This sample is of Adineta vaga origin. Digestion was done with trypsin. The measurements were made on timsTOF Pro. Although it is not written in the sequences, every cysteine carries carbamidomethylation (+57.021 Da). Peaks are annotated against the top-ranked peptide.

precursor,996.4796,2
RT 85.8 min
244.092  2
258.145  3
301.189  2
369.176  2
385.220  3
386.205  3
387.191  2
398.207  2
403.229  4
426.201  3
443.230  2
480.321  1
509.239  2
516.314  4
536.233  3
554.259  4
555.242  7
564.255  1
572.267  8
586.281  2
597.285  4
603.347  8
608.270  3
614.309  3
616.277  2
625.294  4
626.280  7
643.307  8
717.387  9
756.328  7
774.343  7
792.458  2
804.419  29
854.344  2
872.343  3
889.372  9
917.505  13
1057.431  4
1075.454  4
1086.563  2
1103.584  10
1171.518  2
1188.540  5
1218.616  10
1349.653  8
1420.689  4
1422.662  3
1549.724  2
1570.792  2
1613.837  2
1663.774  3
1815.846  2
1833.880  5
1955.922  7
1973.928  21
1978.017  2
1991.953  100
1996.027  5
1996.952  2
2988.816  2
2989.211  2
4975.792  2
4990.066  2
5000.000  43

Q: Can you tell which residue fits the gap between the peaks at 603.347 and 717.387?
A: For a gap of 114.040, the match is asparagine (N), with residue mass 114.043.

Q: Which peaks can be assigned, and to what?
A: 258.145 = y2-NH3, 385.220 = y3-H2O, 386.205 = y3-NH3, 403.229 = y3, 426.201 = b5-NH3, 443.230 = b5, 516.314 = y4, 554.259 = b6-H2O, 555.242 = b6-NH3, 572.267 = b6, 603.347 = y5, 625.294 = b7-H2O, 626.280 = b7-NH3, 643.307 = b7, 717.387 = y6, 756.328 = b8-H2O, 774.343 = b8, 872.343 = b9-NH3, 889.372 = b9, 1086.563 = y9-NH3, 1103.584 = y9, 1218.616 = y10, 1349.653 = y11, 1420.689 = y12, 1549.724 = y13, 1663.774 = y14, 1833.880 = y16, 1991.953 = precursor

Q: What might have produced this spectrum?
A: GTGLNEAMDW(+15.99)LANSLQQK - 0.99